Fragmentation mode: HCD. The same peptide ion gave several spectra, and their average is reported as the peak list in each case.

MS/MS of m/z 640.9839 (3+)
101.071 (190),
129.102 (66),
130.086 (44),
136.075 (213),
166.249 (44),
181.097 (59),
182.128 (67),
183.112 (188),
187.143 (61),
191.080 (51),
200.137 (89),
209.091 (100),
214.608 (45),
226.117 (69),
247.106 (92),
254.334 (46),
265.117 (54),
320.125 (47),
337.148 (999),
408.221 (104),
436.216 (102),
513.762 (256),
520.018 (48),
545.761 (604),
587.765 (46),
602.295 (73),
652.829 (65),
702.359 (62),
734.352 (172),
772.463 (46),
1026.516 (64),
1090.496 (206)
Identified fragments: 1090.496 = y9 | 545.761 = y9(2+) | 602.295 = y10(2+) | 652.829 = y11(2+) | 734.352 = y12(2+) | 209.091 = b2-H2O | 337.148 = b3-H2O | 436.216 = b4-H2O | 226.117 = int(PQ) | 247.106 = int(YT-H2O) | 265.117 = int(YT) | 101.071 = imm(Q) | 136.075 = imm(Y)
Top hit: EPQVYTLPPSREEMTK[+15.9949]
How sure: 90%
Other candidates: none found
Modifications: oxidation on K16
Elemental formula: C83H133N21O29S
Explained intensity: 67%
Order not shown by the fragments: E1-V4, P8-K16